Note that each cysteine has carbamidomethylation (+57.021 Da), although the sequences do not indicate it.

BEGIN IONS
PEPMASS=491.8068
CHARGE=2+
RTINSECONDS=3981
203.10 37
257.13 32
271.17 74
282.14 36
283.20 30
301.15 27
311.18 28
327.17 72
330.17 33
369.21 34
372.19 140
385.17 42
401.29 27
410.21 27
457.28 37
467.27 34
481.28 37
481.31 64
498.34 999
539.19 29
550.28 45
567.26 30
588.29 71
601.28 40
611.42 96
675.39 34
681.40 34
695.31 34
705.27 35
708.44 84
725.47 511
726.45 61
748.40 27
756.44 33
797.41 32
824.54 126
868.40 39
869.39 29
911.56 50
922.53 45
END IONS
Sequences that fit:
1. ASVNIPLLR: secure, 99%
Molecular formula: C44H79N13O12
Calculated monoisotopic mass: 981.5971 Da
Precursor mass error: +2.0 ppm
Matched intensity: 64%
Cleavages seen: 6 of 8
Neutral mass: 981.599 Da
Order not shown by the fragments: L7-R9
Fragment assignments: 372.19 [b4], 401.29 [y3], 481.31 [y4-NH3], 498.34 [y4], 611.42 [y5], 708.44 [y6-NH3], 725.47 [y6], 824.54 [y7], 911.56 [y8]

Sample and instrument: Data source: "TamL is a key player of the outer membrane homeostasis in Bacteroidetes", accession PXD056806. Sample source (organism): Flavobacterium johnsoniae. Sample details: medium: CYE medium. Cleavage enzyme: trypsin. MS instrument: timsTOF Pro.